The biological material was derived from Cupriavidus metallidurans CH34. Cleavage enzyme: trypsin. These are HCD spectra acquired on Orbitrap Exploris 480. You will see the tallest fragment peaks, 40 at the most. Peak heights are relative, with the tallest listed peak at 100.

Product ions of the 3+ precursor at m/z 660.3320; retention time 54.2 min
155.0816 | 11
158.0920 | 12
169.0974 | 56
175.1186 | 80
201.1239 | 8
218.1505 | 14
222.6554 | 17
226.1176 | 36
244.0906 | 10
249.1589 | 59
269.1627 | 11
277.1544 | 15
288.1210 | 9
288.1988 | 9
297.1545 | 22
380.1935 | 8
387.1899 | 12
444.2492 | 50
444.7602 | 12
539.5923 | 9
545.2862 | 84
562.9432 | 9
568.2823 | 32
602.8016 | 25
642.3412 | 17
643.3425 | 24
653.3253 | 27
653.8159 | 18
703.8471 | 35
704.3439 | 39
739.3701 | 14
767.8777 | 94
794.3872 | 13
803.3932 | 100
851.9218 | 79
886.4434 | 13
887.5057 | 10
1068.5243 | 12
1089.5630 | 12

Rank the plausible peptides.
LYPAGATTN(deam)SDAGVTDIRR
Confidence: confident

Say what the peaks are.
175.1186 = y1 +R | 222.6554 = y3(2+) +IR | 887.5057 = y8 | 1089.5630 = y10 +SD | 545.2862 = y10(2+) | 602.8016 = y11(2+) +N(deam) | 653.3253 = y12(2+) +T | 703.8471 = y13(2+) +T | 739.3701 = y14(2+) +A | 767.8777 = y15(2+) +G | 803.3932 = y16(2+) +A | 851.9218 = y17(2+) +P | 568.2823 = y17(3+) | 277.1544 = b2 +LY | 158.0920 = y1-NH3 | 794.3872 = y16-H2O(2+) | 249.1589 = a2 | 169.0974 = int. PA | 201.1239 = int. VT | 226.1176 = int. PAG | 244.0906 = int. DAG | 297.1545 = int. PAGA | 704.3439 = y13(2+) M+1